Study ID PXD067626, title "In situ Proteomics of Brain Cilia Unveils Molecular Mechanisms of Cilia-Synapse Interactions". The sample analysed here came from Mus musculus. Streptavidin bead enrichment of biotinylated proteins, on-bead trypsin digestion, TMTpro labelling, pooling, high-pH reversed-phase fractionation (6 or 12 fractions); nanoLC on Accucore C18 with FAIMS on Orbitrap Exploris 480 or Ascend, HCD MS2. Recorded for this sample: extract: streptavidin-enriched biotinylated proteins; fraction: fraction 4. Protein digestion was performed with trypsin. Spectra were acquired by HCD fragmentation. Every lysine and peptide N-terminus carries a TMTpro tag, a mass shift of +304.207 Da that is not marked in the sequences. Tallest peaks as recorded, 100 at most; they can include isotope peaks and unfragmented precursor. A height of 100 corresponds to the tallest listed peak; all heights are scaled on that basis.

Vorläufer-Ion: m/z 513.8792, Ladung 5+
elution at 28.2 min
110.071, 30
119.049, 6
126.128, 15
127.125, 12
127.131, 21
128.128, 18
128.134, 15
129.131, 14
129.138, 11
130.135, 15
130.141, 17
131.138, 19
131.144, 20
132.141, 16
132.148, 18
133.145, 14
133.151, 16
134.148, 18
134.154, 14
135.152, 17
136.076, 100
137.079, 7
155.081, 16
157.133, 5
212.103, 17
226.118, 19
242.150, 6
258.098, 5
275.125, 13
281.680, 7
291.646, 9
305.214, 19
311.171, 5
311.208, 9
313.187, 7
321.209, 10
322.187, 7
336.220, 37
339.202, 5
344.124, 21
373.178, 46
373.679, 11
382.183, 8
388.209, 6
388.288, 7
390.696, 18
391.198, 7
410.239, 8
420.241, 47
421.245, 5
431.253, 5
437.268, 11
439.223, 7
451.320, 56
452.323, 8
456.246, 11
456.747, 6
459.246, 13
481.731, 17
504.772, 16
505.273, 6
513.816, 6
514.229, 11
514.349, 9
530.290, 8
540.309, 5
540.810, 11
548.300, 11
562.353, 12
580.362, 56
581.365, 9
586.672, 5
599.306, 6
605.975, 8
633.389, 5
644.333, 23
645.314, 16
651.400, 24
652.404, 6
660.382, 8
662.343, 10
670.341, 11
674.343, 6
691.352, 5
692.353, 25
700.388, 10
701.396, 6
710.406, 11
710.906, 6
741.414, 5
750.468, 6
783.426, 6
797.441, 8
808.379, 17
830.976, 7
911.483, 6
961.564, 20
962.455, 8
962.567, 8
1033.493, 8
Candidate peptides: {"DQN[Ammonia-loss]YPGAIAIHHPNVAEK": "70%", "something else": "30%"}
Neutral mass: 2564.360 Da
Peak identities: 451.32 -> y1, 580.36 -> y2, 651.40 -> y3, 750.47 -> y4, 961.56 -> y6, 710.41 -> y10(2+), 830.98 -> y13(2+), 586.67 -> y14(3+), 420.24 -> b1, 548.30 -> b2, 645.31 -> b3, 808.38 -> b4, 962.46 -> b6, 1033.49 -> b7, 605.98 -> b14(3+), 562.35 -> y2-H2O, 281.68 -> y2-H2O(2+), 633.39 -> y3-H2O, 540.81 -> y7-H2O(2+), 530.29 -> b2-H2O, 155.08 -> PG internal, 212.10 -> PN internal, 226.12 -> PGA internal, 242.15 -> GAI internal, 275.13 -> HH internal, 311.17 -> PNV internal, 313.19 -> GAIA internal, 322.19 -> AIH internal, 339.20 -> PGAI internal, 388.21 -> IHH internal, 410.24 -> PGAIA internal, 459.25 -> AIHH internal, 110.07 -> immonium H, 136.08 -> immonium Y, 305.21 -> cleaved tag, 126.13 -> reporter, 127.13 -> reporter, 127.13 -> reporter, 128.13 -> reporter, 128.13 -> reporter, 129.13 -> reporter, 129.14 -> reporter, 130.14 -> reporter, 130.14 -> reporter, 131.14 -> reporter, 131.14 -> reporter, 132.14 -> reporter, 132.15 -> reporter, 133.15 -> reporter, 133.15 -> reporter, 134.15 -> reporter, 134.15 -> reporter, 135.15 -> reporter, 137.08 -> immonium Y 13C, 421.25 -> b1 13C, 452.32 -> y1 13C, 581.37 -> y2 13C, 652.40 -> y3 13C, 710.91 -> y10(2+) 13C, 962.57 -> y6 13C